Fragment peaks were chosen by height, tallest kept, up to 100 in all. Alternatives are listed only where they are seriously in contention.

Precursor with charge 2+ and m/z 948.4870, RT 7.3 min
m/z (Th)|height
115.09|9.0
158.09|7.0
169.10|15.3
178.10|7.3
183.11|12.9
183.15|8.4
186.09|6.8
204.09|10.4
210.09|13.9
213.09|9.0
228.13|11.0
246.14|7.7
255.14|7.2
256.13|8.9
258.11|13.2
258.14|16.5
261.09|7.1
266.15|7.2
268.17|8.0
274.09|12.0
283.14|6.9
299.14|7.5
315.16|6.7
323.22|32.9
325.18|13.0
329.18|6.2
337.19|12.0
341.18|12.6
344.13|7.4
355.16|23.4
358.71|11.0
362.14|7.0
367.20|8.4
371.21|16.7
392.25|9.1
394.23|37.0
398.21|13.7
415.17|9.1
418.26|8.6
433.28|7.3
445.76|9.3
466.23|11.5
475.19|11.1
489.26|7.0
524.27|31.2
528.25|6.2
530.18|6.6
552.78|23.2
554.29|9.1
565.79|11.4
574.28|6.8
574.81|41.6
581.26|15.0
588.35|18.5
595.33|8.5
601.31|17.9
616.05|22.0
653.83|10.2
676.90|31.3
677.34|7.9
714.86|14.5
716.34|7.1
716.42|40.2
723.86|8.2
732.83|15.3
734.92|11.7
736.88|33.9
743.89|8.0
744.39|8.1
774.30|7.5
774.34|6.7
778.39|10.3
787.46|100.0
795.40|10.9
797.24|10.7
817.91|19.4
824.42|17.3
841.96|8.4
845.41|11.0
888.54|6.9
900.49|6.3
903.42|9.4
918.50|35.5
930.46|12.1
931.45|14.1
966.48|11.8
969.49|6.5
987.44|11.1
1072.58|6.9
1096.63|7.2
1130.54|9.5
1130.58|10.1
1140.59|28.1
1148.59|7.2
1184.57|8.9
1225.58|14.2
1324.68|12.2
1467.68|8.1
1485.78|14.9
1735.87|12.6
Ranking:
#1 [TMTpro]-QSPVAMETASTGVAGVS (85%)
Mods: a TMTpro tag on the N-terminus | Precursor error: -1.9 ppm | Matched intensity: 17% | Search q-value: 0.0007 | Protein: Reticulon-1 (RTN1, Q16799) | Observed mass: 1894.959 Da | Peptide ends: one end was not made by the enzyme
Annotated peaks: y(4)-H2O = 315.16, b(1) = 433.28, y(6) = 489.26, y(8) = 677.34, b(4) = 716.42, b(5) = 787.46, b(6)-H2O = 900.49, b(6) = 918.50, b(8)-H2O = 1130.58, b(8) = 1148.59

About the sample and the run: The sample was taken from Homo sapiens. Sample conditions: run type: fraction series; material: spinal cord tissue; extract: high-pH reversed-phase peptide fraction; fraction: 62. Proteolysis: trypsin. Mass spectrometer Orbitrap Astral, fragmentation HCD.